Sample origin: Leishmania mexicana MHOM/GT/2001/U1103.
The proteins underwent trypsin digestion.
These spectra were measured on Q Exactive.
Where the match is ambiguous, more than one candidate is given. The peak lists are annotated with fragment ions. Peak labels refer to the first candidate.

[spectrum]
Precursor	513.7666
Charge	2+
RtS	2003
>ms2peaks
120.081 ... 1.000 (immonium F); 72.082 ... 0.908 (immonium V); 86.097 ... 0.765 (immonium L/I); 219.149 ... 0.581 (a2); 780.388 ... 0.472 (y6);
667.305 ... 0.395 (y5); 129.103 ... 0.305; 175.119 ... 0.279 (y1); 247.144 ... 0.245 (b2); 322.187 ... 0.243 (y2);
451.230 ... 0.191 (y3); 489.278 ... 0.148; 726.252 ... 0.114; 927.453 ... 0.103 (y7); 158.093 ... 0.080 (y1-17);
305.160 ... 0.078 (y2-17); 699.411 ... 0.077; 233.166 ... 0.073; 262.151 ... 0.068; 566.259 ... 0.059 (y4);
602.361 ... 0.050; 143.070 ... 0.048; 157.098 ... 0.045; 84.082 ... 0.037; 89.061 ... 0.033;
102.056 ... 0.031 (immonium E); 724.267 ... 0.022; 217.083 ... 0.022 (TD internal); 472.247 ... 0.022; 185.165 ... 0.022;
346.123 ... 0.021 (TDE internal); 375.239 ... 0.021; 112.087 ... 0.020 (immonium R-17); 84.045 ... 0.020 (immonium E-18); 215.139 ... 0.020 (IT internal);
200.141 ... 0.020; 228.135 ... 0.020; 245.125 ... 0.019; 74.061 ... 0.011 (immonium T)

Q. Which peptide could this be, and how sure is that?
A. {"VFITDEFR": "99%"}